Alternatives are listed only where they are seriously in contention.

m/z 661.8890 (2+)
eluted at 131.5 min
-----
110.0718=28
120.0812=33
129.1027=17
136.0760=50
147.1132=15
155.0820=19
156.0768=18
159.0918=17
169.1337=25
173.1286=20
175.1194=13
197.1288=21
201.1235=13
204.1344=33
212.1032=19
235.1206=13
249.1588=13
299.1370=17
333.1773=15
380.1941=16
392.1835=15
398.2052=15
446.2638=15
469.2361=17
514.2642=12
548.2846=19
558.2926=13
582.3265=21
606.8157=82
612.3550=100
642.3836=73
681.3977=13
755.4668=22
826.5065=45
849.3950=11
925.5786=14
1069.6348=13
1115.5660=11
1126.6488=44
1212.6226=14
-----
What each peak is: 129.1027 (y1-H2O), 147.1132 (y1), 155.0820 (int PG), 169.1337 (a2), 197.1288 (b2), 204.1344 (y2), 212.1032 (int PGG), 299.1370 (int PGGS), 333.1773 (y3), 380.1941 (b5-H2O), 398.2052 (b5), 446.2638 (y4), 612.3550 (y13^2), 642.3836 (y6), 681.3977 (b8), 755.4668 (y7), 826.5065 (y8), 925.5786 (y9), 1069.6348 (y11), 1126.6488 (y12)
Match: VPGGSVALPVLEGK 99%
PTMs: none
Elemental formula: C60H103N15O18
Calculated monoisotopic mass: 1321.7606 Da
Backbone bonds with an ion: 11 of 13
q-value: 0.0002
Taxon: Gallus gallus
Observed mass: 1321.763 Da

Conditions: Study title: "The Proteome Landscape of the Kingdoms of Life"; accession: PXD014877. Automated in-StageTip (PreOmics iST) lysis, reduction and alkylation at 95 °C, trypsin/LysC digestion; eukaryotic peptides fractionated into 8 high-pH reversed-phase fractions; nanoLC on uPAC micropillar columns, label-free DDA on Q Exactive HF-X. The sample: organism: Gallus gallus; fraction: high-pH fraction 7. The protease here was trypsin. These are HCD spectra.